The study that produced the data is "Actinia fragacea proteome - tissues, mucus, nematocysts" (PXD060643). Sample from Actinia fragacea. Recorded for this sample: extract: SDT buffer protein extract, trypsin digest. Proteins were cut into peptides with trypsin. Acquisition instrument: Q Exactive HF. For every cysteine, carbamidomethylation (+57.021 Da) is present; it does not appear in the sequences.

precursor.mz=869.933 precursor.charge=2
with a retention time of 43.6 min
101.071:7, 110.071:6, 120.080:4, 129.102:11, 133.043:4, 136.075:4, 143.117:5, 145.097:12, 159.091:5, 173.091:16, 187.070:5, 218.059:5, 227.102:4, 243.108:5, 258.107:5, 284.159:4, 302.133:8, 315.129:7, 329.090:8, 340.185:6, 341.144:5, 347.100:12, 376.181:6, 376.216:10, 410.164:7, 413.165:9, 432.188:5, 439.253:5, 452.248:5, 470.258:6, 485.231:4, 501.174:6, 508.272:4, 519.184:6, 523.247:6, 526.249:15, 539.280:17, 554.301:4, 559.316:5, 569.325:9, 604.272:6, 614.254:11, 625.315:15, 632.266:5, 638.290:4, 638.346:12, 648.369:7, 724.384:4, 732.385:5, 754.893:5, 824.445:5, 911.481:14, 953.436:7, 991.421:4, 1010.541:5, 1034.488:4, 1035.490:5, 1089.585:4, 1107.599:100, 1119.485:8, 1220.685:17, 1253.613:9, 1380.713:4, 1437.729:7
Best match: TAEGCIPVSSVVYTQK
Certainty: 0.90
Modified residues: only the fixed ones; Formula: C75H123N19O26S; Intensity explained: 65%; Cleavages seen: 11 of 15; Protein match: Mammalian ependymin-related protein 1-like (LOC116299581, A0A6P8I695); Residues: 154-169; Observed mass: 1737.851 Da
Fragment matches:
101.07: imm Q
129.10: y(1)-H2O
133.04: imm C(cam)
136.08: imm Y
145.10: a(2)
173.09: b(2)
187.07: internal EG
218.06: internal GC
258.11: internal AEG
284.16: internal PVS
302.13: b(3)
329.09: internal EGC-H2O
341.14: b(4)-H2O
347.10: internal EGC
376.22: y(3)
470.26: internal PVSSV
501.17: b(5)-H2O
519.18: b(5)
539.28: y(4)
554.30: y(10) 2+
569.33: internal PVSSVV
604.27: a(6)
614.25: b(6)-H2O
632.27: b(6)
638.35: y(5)
824.45: y(7)
911.48: y(8)
1010.54: y(9)
1089.59: y(10)-H2O
1107.60: y(10)
1220.69: y(11)
1380.71: y(12)
1437.73: y(13)